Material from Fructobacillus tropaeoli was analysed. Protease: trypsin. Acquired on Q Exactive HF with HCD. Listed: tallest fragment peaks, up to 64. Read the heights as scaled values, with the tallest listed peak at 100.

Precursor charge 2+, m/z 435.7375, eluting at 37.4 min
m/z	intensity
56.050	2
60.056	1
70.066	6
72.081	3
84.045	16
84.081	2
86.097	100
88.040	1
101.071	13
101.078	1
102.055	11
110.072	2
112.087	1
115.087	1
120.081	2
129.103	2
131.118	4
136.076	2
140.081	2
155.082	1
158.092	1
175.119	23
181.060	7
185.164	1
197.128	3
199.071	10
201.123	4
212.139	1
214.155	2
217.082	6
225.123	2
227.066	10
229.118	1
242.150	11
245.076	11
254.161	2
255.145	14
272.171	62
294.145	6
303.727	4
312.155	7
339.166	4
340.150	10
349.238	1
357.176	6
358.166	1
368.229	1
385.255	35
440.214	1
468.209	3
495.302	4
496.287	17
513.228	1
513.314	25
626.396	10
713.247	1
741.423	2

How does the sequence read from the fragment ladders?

The precursor is at m/z 435.7375, its charge is 2+, and its neutral mass is 869.460 Da.

y ions: C-terminus first, starting mass water plus a proton (19.018):
y1 175.119: +156.101 = R
y2 272.171: +97.052 = P
y3 385.255: +113.084 = L/I
y4 513.314: +128.059 = Q
y5 626.396: +113.082 = L/I
y6 741.423: +115.027 = D
From the last y ion to the intact peptide (MH+): 129.04 = E

The spectrum is assigned to EDLQIPR, calculated mass 869.461 Da. These steps cannot tell L from I.

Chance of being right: 99%
Fragment matches: 175.119 [y1 +R]; 272.171 [y2 +P]; 385.255 [y3 +I]; 513.314 [y4 +Q]; 626.396 [y5 +L]; 741.423 [y6 +D]; 245.076 [b2 +ED]; 158.092 [y1-NH3]; 254.161 [y2-H2O]; 255.145 [y2-NH3]; 368.229 [y3-NH3]; 495.302 [y4-H2O]; 496.287 [y4-NH3]; 227.066 [b2-H2O]; 340.150 [b3-H2O]; 468.209 [b4-H2O]; 102.055 [a1]; 217.082 [a2]; 201.123 [int DL-CO]; 214.155 [int LQ-CO]; 229.118 [int DL]; 242.150 [int LQ]; 357.176 [int DLQ]; 70.066 [Imm-P]; 84.045 [Imm-E-H2O]; 86.097 [Imm-L/I]; 88.040 [Imm-D]; 101.071 [Imm-Q]; 112.087 [Imm-R-NH3]